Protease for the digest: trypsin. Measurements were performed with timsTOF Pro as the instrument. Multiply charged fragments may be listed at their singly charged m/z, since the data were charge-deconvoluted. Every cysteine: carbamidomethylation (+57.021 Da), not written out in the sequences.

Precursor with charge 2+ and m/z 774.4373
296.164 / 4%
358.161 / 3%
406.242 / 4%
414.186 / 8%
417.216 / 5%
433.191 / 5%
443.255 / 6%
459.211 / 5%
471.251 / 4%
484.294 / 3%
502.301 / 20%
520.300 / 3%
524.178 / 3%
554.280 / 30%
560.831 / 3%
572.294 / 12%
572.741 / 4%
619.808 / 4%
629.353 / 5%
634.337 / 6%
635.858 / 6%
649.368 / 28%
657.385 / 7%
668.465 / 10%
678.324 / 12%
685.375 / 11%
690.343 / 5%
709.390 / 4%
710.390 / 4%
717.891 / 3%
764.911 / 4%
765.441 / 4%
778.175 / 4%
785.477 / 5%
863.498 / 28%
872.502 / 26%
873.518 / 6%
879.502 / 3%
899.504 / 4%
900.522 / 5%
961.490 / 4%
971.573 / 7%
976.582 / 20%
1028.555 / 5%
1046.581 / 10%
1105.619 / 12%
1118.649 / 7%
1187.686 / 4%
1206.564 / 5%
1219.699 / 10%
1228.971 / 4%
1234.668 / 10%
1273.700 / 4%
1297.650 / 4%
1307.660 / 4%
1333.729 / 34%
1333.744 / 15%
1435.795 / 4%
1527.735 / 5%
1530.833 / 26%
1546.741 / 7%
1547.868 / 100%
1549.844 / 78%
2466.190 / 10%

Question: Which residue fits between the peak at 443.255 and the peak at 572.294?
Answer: Subtraction gives 129.039, which matches the residue mass of glutamate (E) (129.043).

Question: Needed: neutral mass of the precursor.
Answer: With 1.00728 as the proton mass, (m/z − 1.00728) × 2 = 1546.860 Da.

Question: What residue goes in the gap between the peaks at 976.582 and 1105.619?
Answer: The peaks are 129.037 apart, matching glutamate (E) with residue mass 129.043.

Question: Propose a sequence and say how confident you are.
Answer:
1. LTVEELK[+86.0368]FNLQK: 90%

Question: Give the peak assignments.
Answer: {"int. VEE": 358.161, "b4": 443.255, "int. TVEE": 459.211, "y4": 502.301, "b5-H2O": 554.280, "b5": 572.294, "y5": 649.368, "a6": 657.385, "b6": 685.375, "y11-NH3²⁺": 709.390, "y11²⁺": 717.891, "prec-H2O²⁺": 765.441, "y6": 863.498, "b7": 899.504, "y7": 976.582, "b8-H2O": 1028.555, "b8": 1046.581, "y8": 1105.619, "y9": 1234.668, "b10": 1273.700, "y10": 1333.729, "prec": 1547.868}

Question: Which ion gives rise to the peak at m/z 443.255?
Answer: m/z 443.255: b4, the first 4 residues (LTVE), charge 1+.

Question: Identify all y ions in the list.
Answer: y4, y5, y6, y7, y8, y9, y10 and y11.

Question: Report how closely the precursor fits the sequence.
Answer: -0.4 ppm, based on a calculated m/z of 774.4376.

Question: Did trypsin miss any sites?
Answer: No missed cleavages.